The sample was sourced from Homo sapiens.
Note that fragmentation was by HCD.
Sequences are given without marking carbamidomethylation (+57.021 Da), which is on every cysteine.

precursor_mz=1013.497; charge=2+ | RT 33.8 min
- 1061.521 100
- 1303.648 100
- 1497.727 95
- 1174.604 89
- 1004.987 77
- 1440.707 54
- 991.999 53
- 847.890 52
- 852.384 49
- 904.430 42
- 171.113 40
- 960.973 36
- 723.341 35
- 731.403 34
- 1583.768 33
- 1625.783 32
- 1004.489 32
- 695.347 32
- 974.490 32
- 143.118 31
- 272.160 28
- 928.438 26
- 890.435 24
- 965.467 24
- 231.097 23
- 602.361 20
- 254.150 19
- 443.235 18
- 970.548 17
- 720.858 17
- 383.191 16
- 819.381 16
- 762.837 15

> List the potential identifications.
AVTEQGHELSNEERNLLS, probability 0.99

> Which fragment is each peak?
{"y(5)": 602.36, "y(6)": 731.40, "y(8)": 974.49, "y(9)": 1061.52, "y(10)": 1174.60, "y(11)": 1303.65, "y(12)": 1440.71, "y(12)++": 720.86, "y(13)": 1497.73, "y(14)": 1625.78, "y(16)++": 928.44, "b(2)": 171.11, "b(3)": 272.16, "b(7)": 723.34, "b(8)": 852.38, "b(9)": 965.47, "b(15)++": 847.89, "b(16)++": 904.43, "b(17)++": 960.97, "b(3)-H2O": 254.15, "b(4)-H2O": 383.19, "a(2)": 143.12, "a(7)": 695.35, "prec-H2O++": 1004.49, "prec-NH3++": 1004.99, "internal-TE": 231.10}

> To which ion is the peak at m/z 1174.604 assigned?
That's y(10) at m/z 1174.604, in other words the last 10 residues (LSNEERNLLS), charge 1+.

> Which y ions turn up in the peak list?
y5, y6, y8, y9, y10, y11, y12, y13, y14 and y16.

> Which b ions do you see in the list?
b2, b3, b7, b8, b9, b15, b16 and b17.

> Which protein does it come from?
14-3-3 protein beta/alpha (YWHAB, P31946), residues 30 to 47.